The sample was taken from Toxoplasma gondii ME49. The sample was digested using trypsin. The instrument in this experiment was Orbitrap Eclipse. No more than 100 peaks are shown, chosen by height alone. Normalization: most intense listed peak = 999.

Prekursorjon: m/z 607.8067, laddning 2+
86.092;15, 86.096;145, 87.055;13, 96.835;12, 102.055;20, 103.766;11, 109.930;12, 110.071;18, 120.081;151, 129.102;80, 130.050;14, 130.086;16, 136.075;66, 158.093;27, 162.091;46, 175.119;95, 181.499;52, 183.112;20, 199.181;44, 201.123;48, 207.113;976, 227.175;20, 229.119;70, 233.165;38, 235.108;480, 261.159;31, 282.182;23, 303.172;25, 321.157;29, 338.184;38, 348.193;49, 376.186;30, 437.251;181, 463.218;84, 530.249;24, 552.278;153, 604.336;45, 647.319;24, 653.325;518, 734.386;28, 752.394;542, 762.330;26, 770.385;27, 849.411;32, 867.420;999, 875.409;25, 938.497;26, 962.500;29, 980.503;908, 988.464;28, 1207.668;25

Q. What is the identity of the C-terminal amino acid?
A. Arginine, symbol R.

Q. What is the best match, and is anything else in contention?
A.
* SFLDVTDVYR (0.99)

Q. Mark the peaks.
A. y(7) 867.42 | a(2) 207.11 | y(8) 980.50 | y(6) 752.39 | y(5) 653.33 | b(2) 235.11 | y(3) 437.25 | y(4) 552.28 | imm. F 120.08 | imm. L/I 86.10 | y(1) 175.12 | b(4) 463.22 | LD internal 229.12 | imm. Y 136.08 | b(3) 348.19 | VT internal 201.12 | FL-CO internal 233.17 | y(2) 338.18 | y(7)-H2O 849.41 | FL internal 261.16 | FLD internal 376.19 | y(2)-NH3 321.16 | y(8)-H2O 962.50 | y(6)-H2O 734.39 | y(1)-NH3 158.09 | VT-H2O internal 183.11

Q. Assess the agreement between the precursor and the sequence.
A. Calc. m/z 607.8062, error +0.8 ppm.